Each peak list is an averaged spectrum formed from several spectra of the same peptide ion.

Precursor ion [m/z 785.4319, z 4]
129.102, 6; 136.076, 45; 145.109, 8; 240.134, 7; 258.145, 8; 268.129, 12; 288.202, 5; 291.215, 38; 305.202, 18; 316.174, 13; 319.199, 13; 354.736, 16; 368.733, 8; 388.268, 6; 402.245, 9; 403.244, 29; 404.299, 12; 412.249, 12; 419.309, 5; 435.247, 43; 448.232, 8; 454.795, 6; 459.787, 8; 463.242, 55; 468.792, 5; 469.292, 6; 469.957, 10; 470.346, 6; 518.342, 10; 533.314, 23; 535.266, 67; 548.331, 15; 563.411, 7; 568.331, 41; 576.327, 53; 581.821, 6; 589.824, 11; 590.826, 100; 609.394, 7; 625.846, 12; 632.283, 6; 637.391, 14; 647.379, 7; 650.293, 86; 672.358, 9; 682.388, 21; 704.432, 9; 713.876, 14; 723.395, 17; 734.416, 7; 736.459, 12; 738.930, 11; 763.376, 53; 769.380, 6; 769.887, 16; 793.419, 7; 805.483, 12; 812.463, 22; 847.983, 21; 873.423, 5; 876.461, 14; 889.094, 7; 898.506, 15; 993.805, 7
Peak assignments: 136.076 Imm-Y, 145.109 tag ion, 291.215 y1, 319.199 b3(2+), 368.733 b4(2+), 402.245 internal-K(itraq4)E, 403.244 b5-H2O(2+), 404.299 y2, 412.249 b5(2+), 459.787 b6-H2O(2+), 468.792 b6(2+), 469.292 b6(2+) iso1, 518.342 y3, 533.314 b7(2+), 568.331 y7(2+), 581.821 b8-H2O(2+), 590.826 b8(2+), 609.394 a3, 625.846 y8(2+), 637.391 b3, 647.379 y4, 672.358 b9(2+), 682.388 y9(2+), 713.876 b10-H2O(2+), 734.416 y5, 736.459 b4, 738.930 y10(2+), 805.483 b5-H2O, 812.463 y11(2+), 847.983 y12(2+), 898.506 y13(2+)
Match: (itraq4)-K(itraq4)GYVSLEDYTAFLIDK(itraq4)ESENIK(itraq4) - near certain
Modified residues: an iTRAQ 4-plex tag on the N-terminus, an iTRAQ 4-plex tag on K1, an iTRAQ 4-plex tag on K16 and an iTRAQ 4-plex tag on K22
Formula: C132[13C]12H228N30[15N]4O43
Matched intensity: 47%
Bonds covered: 18 of 21

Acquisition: The sample is from Plasmodium falciparum. Fragmented using HCD.